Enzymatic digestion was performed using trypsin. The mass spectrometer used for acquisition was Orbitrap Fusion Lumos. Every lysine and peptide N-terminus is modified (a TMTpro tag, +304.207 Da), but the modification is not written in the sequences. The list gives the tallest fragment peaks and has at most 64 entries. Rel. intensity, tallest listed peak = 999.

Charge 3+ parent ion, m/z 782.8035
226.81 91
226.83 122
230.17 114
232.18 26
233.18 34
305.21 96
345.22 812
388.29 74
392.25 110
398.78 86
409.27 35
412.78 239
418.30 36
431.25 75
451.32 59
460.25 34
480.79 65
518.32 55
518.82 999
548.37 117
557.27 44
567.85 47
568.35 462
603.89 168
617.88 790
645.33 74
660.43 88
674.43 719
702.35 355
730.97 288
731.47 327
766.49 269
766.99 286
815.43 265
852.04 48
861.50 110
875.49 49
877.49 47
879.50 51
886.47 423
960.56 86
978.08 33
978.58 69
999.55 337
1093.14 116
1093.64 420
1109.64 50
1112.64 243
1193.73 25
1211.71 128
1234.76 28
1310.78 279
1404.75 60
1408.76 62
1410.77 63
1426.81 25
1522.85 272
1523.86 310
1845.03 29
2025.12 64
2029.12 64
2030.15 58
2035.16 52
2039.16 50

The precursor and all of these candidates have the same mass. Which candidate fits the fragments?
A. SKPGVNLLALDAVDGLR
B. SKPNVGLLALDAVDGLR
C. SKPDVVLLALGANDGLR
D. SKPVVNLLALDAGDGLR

C, that is, SKPDVVLLALGANDGLR.

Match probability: 99%
Peak assignments: 305.21 -> tag ion, 345.22 -> y3, 392.25 -> b1, 412.78 -> b2 2+, 460.25 -> y4, 518.82 -> b4 2+, 557.27 -> y5-NH3, 568.35 -> b5 2+, 617.88 -> b6 2+, 645.33 -> y6, 674.43 -> b7 2+, 702.35 -> y7, 730.97 -> b8 2+, 731.47 -> b8 2+ isotope, 766.49 -> b9 2+, 766.99 -> b9 2+ isotope, 815.43 -> y8, 886.47 -> y9, 978.08 -> y16 2+, 978.58 -> y16 2+ isotope, 999.55 -> y10, 1112.64 -> y11, 1211.71 -> y12, 1234.76 -> b6, 1310.78 -> y13, 1522.85 -> y15, 1523.86 -> y15 isotope